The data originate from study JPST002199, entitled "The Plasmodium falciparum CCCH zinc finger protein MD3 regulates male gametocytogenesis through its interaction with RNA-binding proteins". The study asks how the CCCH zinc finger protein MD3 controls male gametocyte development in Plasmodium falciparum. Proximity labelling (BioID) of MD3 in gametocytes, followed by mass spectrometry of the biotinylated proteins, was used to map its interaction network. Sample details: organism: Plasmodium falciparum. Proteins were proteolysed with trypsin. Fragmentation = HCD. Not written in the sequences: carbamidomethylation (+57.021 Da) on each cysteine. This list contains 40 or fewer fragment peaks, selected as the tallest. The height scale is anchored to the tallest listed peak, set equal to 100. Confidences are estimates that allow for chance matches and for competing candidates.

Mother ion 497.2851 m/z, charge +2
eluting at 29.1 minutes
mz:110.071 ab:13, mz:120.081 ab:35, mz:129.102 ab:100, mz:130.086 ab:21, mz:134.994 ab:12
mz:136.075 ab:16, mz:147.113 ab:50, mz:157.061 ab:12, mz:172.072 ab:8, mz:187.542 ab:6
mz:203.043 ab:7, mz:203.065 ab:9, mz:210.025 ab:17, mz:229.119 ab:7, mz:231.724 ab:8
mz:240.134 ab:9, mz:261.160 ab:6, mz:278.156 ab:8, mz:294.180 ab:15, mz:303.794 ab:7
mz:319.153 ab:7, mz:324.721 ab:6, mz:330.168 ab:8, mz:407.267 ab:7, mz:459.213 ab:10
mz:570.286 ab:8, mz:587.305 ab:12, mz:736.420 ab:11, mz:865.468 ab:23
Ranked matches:
1) KELTDIFK - 99%
Monoisotopic mass: 992.5542 Da; Share of listed intensity explained: 68%; Cleavages seen: 5 of 7; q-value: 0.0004; Precursor neutral mass: 992.556 Da
Annotated peaks:
ion	m/z
imm F	120.081
y1-H2O	129.102
y1-NH3	130.086
y1	147.113
DI internal	229.119
b2-H2O	240.134
IF internal	261.160
y2	294.180
LTD internal	330.168
y3	407.267
b5-NH3	570.286
b5	587.305
y6	736.420
y7	865.468